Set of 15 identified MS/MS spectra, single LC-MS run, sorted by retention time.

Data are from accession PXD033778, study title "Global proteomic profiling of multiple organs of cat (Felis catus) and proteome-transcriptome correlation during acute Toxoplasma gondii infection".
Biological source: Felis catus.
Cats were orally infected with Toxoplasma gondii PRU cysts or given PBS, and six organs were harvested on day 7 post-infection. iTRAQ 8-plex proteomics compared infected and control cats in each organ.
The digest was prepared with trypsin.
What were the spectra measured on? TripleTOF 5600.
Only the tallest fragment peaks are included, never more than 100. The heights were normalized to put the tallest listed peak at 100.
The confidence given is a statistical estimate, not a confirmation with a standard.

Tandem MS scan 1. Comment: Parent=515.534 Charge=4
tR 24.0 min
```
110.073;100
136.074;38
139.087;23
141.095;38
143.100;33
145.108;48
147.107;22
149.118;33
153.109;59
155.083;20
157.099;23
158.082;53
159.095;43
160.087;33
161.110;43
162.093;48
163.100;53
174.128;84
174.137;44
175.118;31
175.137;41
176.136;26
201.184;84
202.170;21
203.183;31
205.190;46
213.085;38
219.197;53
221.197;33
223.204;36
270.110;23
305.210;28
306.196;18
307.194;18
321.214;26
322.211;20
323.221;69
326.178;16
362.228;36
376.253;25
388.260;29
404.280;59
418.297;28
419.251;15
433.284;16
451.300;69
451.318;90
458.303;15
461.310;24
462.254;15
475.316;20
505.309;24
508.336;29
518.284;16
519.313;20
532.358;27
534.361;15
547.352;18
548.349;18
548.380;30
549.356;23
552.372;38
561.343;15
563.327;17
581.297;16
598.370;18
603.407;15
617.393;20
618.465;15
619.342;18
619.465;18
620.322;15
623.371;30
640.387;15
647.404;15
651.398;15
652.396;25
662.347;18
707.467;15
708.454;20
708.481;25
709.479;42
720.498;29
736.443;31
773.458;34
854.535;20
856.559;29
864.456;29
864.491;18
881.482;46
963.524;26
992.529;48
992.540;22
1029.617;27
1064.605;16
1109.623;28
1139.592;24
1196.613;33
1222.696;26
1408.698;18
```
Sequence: [+304.2054]-RGVSC[+57.0215]QFGPDVTK[+304.2054] [fairly confident]
Bonds covered: 9 of 12 | Source protein: Serine/threonine-protein phosphatase (PPP5C, A0ABI8A694) | Stretches of unproven order: G2-V3, S4-C5, P9-D10
Interpreted peaks: tag ion (305.210) | y(1) (451.318) | b(1) (461.310) | y(2)-H2O (534.361) | y(2) (552.372) | b(3) (617.393) | b(5) (864.456) | b(6) (992.529) | b(7) (1139.592) | b(8) (1196.613) | b(10) (1408.698)

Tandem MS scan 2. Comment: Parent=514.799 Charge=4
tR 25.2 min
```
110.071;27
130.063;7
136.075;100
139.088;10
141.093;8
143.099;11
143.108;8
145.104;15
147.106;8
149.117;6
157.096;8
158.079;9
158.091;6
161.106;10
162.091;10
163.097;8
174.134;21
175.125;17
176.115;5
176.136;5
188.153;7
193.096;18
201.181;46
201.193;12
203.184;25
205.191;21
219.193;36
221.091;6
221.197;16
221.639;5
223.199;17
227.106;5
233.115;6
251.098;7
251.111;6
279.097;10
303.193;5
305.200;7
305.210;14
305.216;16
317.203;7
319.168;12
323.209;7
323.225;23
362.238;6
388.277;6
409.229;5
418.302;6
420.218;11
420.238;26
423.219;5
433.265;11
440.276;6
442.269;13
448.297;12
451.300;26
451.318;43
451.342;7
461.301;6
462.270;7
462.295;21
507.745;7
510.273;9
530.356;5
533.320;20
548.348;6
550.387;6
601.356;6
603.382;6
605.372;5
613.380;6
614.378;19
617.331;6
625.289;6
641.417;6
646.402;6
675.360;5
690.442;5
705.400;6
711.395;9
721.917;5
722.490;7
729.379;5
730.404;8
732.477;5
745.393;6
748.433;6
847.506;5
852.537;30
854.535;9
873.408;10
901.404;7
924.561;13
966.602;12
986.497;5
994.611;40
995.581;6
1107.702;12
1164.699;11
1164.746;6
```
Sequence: [+304.2054]-DK[+304.2054]AALGYDYK[+304.2054] [confident]
Bonds covered: 8 of 9 | Source protein: SH3 domain-containing protein (HCLS1, A0ABI7YSE6) | Stretches of unproven order: Y7-D8
Interpreted peaks: imm. Y (136.075) | tag ion (305.210) | b(1) (420.238) | y(1) (451.318) | b(3)(2+) (462.295) | y(2) (614.378) | y(3)-H2O (711.395) | b(8)(2+) (721.917) | b(2) (852.537) | b(4) (994.611) | b(5) (1107.702) | b(6) (1164.699)

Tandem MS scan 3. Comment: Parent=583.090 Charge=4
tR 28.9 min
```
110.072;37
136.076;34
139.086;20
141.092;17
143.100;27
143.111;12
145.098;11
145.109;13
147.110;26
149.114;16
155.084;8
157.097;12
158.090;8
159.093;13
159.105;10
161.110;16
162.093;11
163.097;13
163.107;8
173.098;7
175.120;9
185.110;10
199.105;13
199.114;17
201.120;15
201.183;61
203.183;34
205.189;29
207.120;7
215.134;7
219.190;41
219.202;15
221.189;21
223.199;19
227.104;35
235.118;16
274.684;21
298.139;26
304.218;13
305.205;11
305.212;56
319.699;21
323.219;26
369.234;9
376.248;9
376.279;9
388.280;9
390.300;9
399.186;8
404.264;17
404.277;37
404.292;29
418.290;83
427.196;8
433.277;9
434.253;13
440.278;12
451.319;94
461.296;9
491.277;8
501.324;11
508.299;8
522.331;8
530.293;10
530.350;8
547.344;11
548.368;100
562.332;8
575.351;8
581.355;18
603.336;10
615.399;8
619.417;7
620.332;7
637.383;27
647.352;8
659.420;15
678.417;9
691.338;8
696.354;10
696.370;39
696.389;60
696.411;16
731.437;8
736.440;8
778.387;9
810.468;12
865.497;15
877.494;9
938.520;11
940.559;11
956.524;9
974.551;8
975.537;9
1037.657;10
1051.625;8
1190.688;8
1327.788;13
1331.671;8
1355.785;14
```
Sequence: [+304.2054]-IYDLNK[+304.2054]PEAEPK[+304.2054] [confident]
Bonds covered: 7 of 11 | Source protein: Serine-threonine kinase receptor-associated protein (STRAP, A0ABI7Z2K7) | Stretches of unproven order: L4-K6, E8-E10
Interpreted peaks: imm. Y (136.076) | y(2)(2+) (274.684) | internal PEA (298.139) | tag ion (305.212) | a(1) (390.300) | b(1) (418.290) | y(1) (451.319) | y(2) (548.368) | b(2) (581.355) | b(6)(2+) (678.417) | b(3) (696.389) | y(4)-NH3 (731.437) | y(5) (877.494) | y(11)(2+) (956.524) | y(6) (974.551)

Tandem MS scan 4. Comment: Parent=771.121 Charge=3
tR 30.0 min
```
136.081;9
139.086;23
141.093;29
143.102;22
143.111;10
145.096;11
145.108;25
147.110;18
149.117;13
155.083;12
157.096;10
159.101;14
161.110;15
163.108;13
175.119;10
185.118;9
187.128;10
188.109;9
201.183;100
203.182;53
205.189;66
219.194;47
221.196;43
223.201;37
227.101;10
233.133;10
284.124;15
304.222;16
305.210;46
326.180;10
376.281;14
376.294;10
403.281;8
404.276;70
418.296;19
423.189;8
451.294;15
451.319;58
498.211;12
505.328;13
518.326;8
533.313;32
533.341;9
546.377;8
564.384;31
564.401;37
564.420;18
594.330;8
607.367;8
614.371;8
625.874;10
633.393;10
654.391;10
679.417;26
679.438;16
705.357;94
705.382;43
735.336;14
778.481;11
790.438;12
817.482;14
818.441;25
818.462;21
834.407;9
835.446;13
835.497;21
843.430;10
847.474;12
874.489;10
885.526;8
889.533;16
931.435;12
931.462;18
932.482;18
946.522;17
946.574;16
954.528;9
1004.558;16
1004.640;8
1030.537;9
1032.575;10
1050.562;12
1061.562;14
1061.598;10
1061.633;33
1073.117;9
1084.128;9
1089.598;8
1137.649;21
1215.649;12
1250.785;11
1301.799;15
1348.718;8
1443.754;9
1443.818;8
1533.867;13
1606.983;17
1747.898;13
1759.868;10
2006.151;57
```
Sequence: [+304.2054]-VEGDLK[+304.2054]GPEVDIK[+304.2054] [confident]
Bonds covered: 10 of 12 | Source protein: AHNAK nucleoprotein (AHNAK, A0ABI8ARF9) | Stretches of unproven order: G3-D4, P8-E9
Interpreted peaks: internal GPE (284.124) | tag ion (305.210) | a(1) (376.281) | b(1) (404.276) | y(1) (451.319) | a(2) (505.328) | b(2) (533.313) | y(2) (564.401) | b(6)(2+) (625.874) | b(7)(2+) (654.391) | y(3) (679.438) | b(4) (705.382) | b(5) (818.462) | b(11)(2+) (874.489) | y(5)-H2O (889.533) | y(7) (1061.598) | b(9) (1533.867) | y(9) (1606.983)

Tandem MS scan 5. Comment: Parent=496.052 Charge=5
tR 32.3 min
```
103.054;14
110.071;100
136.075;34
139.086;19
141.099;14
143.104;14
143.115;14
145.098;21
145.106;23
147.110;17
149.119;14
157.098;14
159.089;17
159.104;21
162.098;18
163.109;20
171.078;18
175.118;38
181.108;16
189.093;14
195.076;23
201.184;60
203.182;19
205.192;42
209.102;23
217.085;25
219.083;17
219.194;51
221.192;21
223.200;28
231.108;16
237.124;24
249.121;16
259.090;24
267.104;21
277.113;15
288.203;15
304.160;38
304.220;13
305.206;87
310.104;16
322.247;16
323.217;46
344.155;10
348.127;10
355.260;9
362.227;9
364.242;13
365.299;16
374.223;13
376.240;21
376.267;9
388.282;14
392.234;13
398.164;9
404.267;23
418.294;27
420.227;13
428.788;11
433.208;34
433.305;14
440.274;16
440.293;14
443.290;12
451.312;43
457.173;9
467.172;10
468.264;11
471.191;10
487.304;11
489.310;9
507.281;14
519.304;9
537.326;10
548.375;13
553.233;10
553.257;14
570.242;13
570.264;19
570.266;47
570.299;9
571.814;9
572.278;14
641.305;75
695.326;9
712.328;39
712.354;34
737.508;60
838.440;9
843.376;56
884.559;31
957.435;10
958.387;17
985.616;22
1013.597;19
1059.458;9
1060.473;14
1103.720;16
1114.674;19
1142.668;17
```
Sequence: [+304.2054]-K[+304.2054]FEEFQTDMAAHEER [confident]
Bonds covered: 11 of 14 | Source protein: Spectrin alpha, non-erythrocytic 1 (SPTAN1, A0ABI8AFI9) | Stretches of unproven order: F2-E4, F5-Q6
Interpreted peaks: imm. H (110.071) | y(1) (175.118) | y(2) (304.160) | y(3) (433.208) | y(8)-NH3(2+) (471.191) | y(4)-NH3 (553.233) | y(4) (570.264) | y(5) (641.305) | y(6) (712.328) | b(1) (737.508) | y(7) (843.376) | y(8) (958.387) | a(3) (985.616) | y(9) (1059.458) | a(4) (1114.674) | b(4) (1142.668)

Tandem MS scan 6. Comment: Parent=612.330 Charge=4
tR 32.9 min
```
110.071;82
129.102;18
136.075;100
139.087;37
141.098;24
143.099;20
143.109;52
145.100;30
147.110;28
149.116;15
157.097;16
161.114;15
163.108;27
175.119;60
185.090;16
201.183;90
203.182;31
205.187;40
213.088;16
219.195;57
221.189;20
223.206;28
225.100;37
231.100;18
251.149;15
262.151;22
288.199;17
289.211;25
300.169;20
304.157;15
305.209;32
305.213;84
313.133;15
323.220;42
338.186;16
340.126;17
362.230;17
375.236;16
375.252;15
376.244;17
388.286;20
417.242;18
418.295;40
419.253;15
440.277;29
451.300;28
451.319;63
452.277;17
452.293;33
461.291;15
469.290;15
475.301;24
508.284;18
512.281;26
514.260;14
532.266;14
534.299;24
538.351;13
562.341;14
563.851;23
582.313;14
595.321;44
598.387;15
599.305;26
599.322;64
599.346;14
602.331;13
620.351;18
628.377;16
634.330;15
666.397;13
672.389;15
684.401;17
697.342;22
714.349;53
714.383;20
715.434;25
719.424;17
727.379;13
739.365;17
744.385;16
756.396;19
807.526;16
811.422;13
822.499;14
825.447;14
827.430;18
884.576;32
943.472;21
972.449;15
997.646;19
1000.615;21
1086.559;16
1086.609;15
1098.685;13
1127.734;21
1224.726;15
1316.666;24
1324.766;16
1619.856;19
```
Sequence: [+304.2054]-FK[+304.2054]LEESYDLNSHLSR [confident]
Bonds covered: 9 of 14 | Source protein: Serpin domain-containing protein (SERPINB1, A0ABI7ZJH1) | Stretches of unproven order: S6-N10, S11-H12
Interpreted peaks: imm. H (110.071) | imm. Y (136.075) | y(1) (175.119) | y(2) (262.151) | y(5)(2+) (300.169) | tag ion (305.213) | y(3) (375.236) | b(1) (452.277) | b(4)(2+) (563.851) | y(5) (599.322) | b(5)(2+) (628.377) | b(2) (884.576) | b(3) (997.646) | b(6)-H2O (1324.766)

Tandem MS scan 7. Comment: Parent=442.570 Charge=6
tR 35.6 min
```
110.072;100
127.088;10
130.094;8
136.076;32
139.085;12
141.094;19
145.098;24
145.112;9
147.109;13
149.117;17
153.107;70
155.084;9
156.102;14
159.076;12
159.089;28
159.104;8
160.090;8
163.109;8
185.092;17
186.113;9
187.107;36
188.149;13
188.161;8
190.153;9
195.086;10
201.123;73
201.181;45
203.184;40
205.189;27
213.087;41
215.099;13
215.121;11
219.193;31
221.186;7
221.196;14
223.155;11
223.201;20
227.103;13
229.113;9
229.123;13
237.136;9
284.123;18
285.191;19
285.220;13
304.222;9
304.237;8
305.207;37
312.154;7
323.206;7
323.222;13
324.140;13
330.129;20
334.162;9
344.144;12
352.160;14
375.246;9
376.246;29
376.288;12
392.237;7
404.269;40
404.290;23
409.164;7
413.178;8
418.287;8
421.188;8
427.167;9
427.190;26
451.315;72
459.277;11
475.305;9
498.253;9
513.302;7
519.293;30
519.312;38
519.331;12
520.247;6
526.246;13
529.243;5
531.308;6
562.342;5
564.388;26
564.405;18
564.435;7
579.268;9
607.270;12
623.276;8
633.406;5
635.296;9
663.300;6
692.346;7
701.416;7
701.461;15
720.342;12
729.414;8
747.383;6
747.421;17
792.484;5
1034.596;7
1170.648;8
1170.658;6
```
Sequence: [+304.2054]-VDIDAPDVDVHGPEWHLK[+304.2054] [fairly confident]
Bonds covered: 6 of 17 | Source protein: AHNAK nucleoprotein (AHNAK, A0ABI8ARF9) | Stretches of unproven order: V1-D2, I3-D4, A5-H11, G12-W15
Interpreted peaks: imm. H (110.072) | imm. W (159.089) | a(1) (376.288) | y(1) (451.315) | b(2) (519.312) | y(2) (564.405) | y(3) (701.461) | b(4)-H2O (729.414) | b(4) (747.421) | y(7) (1170.658)

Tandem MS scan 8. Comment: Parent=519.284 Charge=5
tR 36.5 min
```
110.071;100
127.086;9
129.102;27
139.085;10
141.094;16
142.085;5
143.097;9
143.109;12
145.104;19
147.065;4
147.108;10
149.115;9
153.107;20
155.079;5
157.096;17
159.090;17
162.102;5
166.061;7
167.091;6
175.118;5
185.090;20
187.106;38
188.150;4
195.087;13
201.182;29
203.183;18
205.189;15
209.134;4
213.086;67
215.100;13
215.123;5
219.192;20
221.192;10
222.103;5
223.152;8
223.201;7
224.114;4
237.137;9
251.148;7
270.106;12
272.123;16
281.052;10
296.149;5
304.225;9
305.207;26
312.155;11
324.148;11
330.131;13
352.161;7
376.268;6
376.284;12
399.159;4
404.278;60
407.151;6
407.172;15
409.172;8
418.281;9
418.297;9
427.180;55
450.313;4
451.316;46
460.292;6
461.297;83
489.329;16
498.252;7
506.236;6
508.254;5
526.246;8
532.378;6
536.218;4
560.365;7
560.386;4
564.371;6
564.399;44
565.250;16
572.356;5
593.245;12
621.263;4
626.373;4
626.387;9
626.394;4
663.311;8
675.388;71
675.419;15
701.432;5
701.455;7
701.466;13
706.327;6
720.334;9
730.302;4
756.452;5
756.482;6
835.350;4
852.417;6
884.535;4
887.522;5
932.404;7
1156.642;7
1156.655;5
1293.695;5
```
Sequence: [+304.2054]-VGVDVPDVDVHGPDWHLK[+304.2054] [confident]
Bonds covered: 10 of 17 | Source protein: AHNAK nucleoprotein (AHNAK, A0ABI8ARF9) | Stretches of unproven order: V5-V10, G12-D14
Interpreted peaks: imm. H (110.071) | imm. W (159.090) | internal GPD (270.106) | internal GVD (272.123) | internal DVP (312.155) | internal DVH (352.161) | a(1) (376.284) | b(1) (404.278) | internal DVPD (427.180) | y(1) (451.316) | b(2) (461.297) | internal PDVDV (526.246) | a(3) (532.378) | internal PDWH (536.218) | b(3) (560.365) | y(2) (564.399) | b(4) (675.388) | y(3) (701.466) | b(5)-H2O (756.452) | y(4) (887.522) | y(7) (1156.642) | y(8) (1293.695)

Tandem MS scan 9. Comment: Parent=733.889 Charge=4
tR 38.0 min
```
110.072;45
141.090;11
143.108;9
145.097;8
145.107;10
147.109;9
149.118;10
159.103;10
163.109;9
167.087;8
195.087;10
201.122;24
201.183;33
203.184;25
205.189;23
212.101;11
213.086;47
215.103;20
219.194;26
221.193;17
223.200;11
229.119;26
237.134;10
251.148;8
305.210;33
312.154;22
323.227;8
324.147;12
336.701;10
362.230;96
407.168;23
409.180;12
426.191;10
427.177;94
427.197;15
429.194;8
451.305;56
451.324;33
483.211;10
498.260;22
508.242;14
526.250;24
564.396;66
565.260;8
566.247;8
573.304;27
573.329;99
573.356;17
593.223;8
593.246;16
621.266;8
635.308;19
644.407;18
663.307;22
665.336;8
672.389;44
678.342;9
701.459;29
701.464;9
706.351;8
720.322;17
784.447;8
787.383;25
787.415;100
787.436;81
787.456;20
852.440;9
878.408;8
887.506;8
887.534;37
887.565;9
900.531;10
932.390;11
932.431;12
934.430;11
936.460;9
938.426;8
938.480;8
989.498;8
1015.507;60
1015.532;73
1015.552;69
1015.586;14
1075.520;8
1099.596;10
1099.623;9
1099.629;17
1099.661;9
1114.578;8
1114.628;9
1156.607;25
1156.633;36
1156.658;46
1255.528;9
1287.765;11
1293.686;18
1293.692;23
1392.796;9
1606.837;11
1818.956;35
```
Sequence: [+304.2054]-GPNVDIDVPDVDVHGPDWHLK[+304.2054] [confident]
Bonds covered: 16 of 20 | Source protein: AHNAK nucleoprotein (AHNAK, A0ABI8ARF9) | Stretches of unproven order: P2-N3, P9-D10, V11-D12, P16-D17
Interpreted peaks: imm. H (110.072) | tag ion (305.210) | internal DVP (312.154) | b(1) (362.230) | internal DVHG (409.180) | internal DVPD (427.177) | internal DVDV (429.194) | y(1) (451.324) | internal PDVDV (526.250) | y(2) (564.396) | b(3) (573.329) | internal PDVDVH (663.307) | b(4) (672.389) | y(15)(3+) (678.342) | y(3) (701.459) | b(5) (787.415) | y(12)-H2O(2+) (852.440) | y(4) (887.534) | b(7) (1015.532) | y(6) (1099.623) | b(8) (1114.578) | y(7) (1156.633) | y(8) (1293.692) | y(9) (1392.796) | y(11) (1606.837) | y(13) (1818.956)

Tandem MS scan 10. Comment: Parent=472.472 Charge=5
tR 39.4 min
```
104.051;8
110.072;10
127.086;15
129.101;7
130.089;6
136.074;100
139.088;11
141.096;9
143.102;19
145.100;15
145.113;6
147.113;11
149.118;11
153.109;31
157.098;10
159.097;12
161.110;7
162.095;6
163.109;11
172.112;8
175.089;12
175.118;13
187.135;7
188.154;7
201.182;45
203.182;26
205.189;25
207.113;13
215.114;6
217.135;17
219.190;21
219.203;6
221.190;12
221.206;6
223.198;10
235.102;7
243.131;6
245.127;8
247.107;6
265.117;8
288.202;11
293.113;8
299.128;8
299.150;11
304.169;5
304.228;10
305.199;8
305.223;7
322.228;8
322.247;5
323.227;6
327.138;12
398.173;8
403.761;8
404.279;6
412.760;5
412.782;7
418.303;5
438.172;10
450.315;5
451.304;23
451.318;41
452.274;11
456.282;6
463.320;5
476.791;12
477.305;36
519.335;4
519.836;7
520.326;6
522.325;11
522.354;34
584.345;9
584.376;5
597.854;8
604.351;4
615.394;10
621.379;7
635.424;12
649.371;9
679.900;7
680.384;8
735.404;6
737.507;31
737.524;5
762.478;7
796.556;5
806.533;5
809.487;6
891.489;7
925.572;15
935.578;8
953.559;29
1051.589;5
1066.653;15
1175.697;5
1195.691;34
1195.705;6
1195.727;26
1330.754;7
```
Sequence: [+304.2054]-K[+304.2054]SEIEYYAMLAK[+304.2054] [confident]
Bonds covered: 8 of 11 | Source protein: Large ribosomal subunit protein eL30 (RPL30, A0ABI7ZKL1) | Stretches of unproven order: Y7-L10
Interpreted peaks: imm. M (104.051) | imm. Y (136.074) | internal YYA (398.173) | b(2)(2+) (412.782) | y(1) (451.318) | b(3)(2+) (477.305) | y(2) (522.354) | b(6)(2+) (679.900) | b(1) (737.507) | a(2) (796.556) | b(2)-H2O (806.533) | b(3)-H2O (935.578) | b(4) (1066.653) | b(5) (1195.705)

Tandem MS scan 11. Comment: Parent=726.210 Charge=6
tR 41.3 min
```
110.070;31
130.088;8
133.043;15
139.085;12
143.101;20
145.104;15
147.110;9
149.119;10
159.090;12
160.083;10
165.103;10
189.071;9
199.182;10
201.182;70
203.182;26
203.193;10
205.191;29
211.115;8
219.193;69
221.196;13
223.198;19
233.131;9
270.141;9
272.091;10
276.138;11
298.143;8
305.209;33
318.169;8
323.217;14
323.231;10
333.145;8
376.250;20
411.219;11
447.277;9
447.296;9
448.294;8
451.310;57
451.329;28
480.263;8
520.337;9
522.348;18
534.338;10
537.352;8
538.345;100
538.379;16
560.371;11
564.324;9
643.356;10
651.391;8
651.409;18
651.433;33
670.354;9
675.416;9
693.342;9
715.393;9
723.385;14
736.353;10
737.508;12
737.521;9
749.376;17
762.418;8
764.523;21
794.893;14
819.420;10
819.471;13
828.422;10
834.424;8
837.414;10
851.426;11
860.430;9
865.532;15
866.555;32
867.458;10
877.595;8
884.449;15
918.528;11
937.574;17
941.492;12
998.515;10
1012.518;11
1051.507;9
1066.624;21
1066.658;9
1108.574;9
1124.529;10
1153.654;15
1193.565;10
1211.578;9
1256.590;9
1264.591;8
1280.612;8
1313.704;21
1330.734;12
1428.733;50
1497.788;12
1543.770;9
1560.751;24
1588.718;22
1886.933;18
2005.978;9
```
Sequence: [+304.2054]-K[+304.2054]EAESC[+57.0215]DC[+57.0215]LQGFQLTHSLGGGTGSGMGTLLISK[+304.2054] [fairly confident]
Bonds covered: 15 of 32 | Stretches of unproven order: Q10-G11, F12-T28
Interpreted peaks: imm. H (110.070) | imm. C(cam) (133.043) | tag ion (305.209) | y(1) (451.310) | y(2)-H2O (520.337) | y(2) (538.345) | y(3) (651.433) | precursor-NH3(6+) (723.385) | b(1) (737.508) | y(4) (764.523) | b(8)(2+) (794.893) | b(9)(2+) (851.426) | b(2) (866.555) | y(5) (877.595) | b(3) (937.574) | b(4) (1066.624) | b(5) (1153.654) | b(6) (1313.704) | b(7) (1428.733) | b(11) (1886.933)

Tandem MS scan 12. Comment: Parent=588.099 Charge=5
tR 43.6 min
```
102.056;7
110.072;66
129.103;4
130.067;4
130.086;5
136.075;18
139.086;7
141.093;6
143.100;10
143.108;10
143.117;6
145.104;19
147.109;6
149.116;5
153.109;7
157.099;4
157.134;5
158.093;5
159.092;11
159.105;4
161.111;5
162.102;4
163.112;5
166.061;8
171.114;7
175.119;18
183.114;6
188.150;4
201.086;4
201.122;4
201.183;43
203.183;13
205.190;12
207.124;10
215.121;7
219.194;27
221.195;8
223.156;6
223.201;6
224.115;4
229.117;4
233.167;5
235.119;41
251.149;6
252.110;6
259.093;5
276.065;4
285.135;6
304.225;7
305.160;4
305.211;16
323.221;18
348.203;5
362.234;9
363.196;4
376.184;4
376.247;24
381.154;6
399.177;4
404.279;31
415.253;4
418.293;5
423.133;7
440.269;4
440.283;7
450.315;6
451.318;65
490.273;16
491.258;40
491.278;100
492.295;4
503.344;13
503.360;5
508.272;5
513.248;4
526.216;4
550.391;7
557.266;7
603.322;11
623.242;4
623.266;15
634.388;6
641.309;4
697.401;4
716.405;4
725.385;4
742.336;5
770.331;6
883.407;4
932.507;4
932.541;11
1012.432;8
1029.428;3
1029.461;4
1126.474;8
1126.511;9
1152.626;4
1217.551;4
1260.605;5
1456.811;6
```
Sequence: [+304.2054]-ADPHLC[+57.0215]DFLENHFLDEEVK[+304.2054] [fairly confident]
Bonds covered: 7 of 18 | Stretches of unproven order: P3-H4, L5-D7, L9-E17
Interpreted peaks: imm. E (102.056) | imm. H (110.072) | tag ion (305.211) | internal PHL (348.203) | b(4)(2+) (363.196) | internal DFL (376.184) | b(1) (376.247) | internal ENH (381.154) | internal NHF (399.177) | internal C[+57.0215]DF (423.133) | y(1) (451.318) | b(2) (491.278) | internal HFLD (513.248) | y(2) (550.391) | b(7)(2+) (557.266) | b(4) (725.385) | internal PHLC[+57.0215]DF (770.331) | b(8) (1260.605)

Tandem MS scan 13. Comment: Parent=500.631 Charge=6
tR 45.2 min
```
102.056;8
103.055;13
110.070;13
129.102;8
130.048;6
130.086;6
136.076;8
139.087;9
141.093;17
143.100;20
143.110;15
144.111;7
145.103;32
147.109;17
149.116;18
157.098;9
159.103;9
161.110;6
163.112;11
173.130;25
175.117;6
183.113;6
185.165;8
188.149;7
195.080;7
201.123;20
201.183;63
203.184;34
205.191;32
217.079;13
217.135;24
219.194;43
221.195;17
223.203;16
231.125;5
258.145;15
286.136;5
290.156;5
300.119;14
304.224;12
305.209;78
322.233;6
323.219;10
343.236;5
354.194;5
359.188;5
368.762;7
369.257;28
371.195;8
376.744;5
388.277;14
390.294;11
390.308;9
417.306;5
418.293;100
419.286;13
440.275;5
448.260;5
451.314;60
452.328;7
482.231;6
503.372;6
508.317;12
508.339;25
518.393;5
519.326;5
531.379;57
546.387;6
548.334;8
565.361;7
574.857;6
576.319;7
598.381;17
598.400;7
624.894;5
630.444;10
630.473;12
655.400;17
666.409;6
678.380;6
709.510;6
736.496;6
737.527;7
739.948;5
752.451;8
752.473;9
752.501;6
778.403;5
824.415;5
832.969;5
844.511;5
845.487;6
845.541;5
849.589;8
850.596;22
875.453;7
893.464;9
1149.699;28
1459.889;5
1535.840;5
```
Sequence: [+304.2054]-K[+304.2054]LPSDVTEGEVISLGLPFGK[+304.2054] [confident]
Bonds covered: 10 of 19 | Source protein: Polypyrimidine tract-binding protein 1 (PTBP1, A0ABI8A651) | Stretches of unproven order: P3-D5, T7-E8, G9-E10, V11-L16
Interpreted peaks: imm. E (102.056) | b(1)(2+) (369.257) | y(1) (451.314) | y(2) (508.339) | b(6)(2+) (624.894) | y(3) (655.400) | b(7)-H2O(2+) (666.409) | a(1) (709.510) | b(1) (737.527) | b(8)(2+) (739.948) | y(4) (752.451) | b(10)(2+) (832.969) | b(2) (850.596) | b(5) (1149.699)

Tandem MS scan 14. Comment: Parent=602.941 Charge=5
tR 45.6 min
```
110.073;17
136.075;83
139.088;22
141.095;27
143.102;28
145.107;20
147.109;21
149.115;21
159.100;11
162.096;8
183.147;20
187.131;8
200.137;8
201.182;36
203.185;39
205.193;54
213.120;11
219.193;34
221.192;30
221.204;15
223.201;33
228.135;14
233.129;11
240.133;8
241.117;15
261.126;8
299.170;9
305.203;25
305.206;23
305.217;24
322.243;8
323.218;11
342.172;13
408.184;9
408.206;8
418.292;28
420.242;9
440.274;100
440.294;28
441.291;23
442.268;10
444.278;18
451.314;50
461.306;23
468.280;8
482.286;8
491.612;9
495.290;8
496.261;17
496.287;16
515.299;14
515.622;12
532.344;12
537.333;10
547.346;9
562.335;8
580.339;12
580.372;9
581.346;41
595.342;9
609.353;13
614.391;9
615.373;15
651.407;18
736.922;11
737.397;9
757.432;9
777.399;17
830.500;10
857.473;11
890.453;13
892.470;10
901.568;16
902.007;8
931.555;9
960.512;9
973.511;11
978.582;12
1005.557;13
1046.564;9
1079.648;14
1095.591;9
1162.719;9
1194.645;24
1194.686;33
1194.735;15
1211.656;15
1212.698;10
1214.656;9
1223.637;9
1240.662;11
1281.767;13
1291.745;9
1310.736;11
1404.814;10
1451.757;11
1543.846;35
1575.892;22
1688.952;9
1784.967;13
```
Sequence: [+304.2054]-LNK[+304.2054]DDPIGNINLAMEIAEK[+304.2054] [fairly confident]
Bonds covered: 13 of 18 | Source protein: Actinin alpha 2 (ACTN2, A0ABI7XGL5) | Stretches of unproven order: K3-D4, G8-N9, A13-I16
Interpreted peaks: b(1) (418.292) | y(1) (451.314) | b(2)-NH3 (515.299) | b(2) (532.344) | y(2)-H2O (562.335) | y(2) (580.372) | y(3) (651.407) | b(11)(2+) (902.007) | b(4) (1079.648) | y(7) (1095.591) | b(5) (1194.686) | b(6) (1291.745) | b(7) (1404.814) | b(9) (1575.892) | b(10) (1688.952) | b(11)-H2O (1784.967)

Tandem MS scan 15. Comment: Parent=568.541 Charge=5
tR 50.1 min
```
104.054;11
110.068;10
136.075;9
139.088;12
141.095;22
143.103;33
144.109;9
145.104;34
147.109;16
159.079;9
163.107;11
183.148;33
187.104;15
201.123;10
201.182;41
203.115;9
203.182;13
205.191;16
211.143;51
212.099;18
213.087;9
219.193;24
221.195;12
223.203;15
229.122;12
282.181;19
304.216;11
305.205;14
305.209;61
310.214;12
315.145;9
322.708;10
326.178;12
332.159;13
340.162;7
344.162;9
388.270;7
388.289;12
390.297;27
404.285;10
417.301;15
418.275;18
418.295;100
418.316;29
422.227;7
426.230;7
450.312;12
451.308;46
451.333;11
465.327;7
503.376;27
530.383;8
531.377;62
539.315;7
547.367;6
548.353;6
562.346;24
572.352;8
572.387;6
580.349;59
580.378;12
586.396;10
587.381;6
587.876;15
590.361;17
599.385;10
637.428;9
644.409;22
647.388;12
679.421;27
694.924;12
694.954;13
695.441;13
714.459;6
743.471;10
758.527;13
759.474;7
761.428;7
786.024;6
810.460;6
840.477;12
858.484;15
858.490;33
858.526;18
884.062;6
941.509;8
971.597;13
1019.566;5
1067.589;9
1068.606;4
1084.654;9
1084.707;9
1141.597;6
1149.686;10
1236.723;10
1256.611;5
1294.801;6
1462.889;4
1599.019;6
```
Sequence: [+304.2054]-ILPNK[+304.2054]VDPLVSLMMVEK[+304.2054] [confident]
Bonds covered: 11 of 16 | Source protein: Proteasome 26S subunit, ATPase 5 (PSMC5, A0ABI7XDB5) | Stretches of unproven order: P3-V6, V10-L12
Interpreted peaks: imm. M (104.054) | tag ion (305.209) | internal PLV (310.214) | a(1) (390.297) | b(1) (418.295) | y(1) (451.308) | a(2) (503.376) | b(2) (531.377) | y(2)-H2O (562.346) | y(2) (580.349) | b(6)(2+) (637.428) | y(3) (679.421) | b(7)(2+) (694.924) | b(8)(2+) (743.471) | y(4) (810.460) | internal PNK[+304.2054]VD (858.490) | b(11)-H2O(2+) (884.062) | y(5) (941.509) | b(9) (1599.019)